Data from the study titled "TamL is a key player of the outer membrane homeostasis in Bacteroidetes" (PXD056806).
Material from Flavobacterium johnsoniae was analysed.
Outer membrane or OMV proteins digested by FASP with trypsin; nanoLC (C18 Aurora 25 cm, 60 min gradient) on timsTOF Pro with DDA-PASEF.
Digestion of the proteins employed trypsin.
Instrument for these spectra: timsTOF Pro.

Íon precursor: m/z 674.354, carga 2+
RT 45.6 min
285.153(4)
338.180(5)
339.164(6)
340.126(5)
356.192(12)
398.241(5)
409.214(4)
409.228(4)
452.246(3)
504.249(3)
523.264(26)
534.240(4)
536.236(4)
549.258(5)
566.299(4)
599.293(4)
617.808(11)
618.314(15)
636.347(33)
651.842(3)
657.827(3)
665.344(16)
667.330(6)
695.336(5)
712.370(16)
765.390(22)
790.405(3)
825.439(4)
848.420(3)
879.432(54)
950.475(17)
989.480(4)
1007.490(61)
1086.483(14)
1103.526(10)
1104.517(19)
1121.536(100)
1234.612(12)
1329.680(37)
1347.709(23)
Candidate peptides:
* ILNGANELNAYR	99%
Molecular formula: C58H94N18O19 | Calculated mass: 1346.6943 Da | Share of listed intensity explained: 82% | Cleavages seen: 10 of 11 | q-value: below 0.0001 | Taxon: Flavobacterium johnsoniae | Stretches of unproven order: Y11-R12
Annotation: [(338.180, "y2"), (409.214, "y3"), (523.264, "y4"), (636.347, "y5"), (765.390, "y6"), (879.432, "y7"), (950.475, "y8"), (1007.490, "y9"), (504.249, "y9++"), (1121.536, "y10"), (1234.612, "y11"), (617.808, "y11++"), (398.241, "b4"), (712.370, "b7"), (825.439, "b8"), (989.480, "y9-H2O"), (1103.526, "y10-H2O"), (1104.517, "y10-NH3"), (452.246, "b5-NH3"), (566.299, "b6-NH3"), (695.336, "b7-NH3"), (665.344, "p-H2O++"), (1347.709, "p"), (356.192, "internal LNGA"), (618.314, "y11++ M+1")]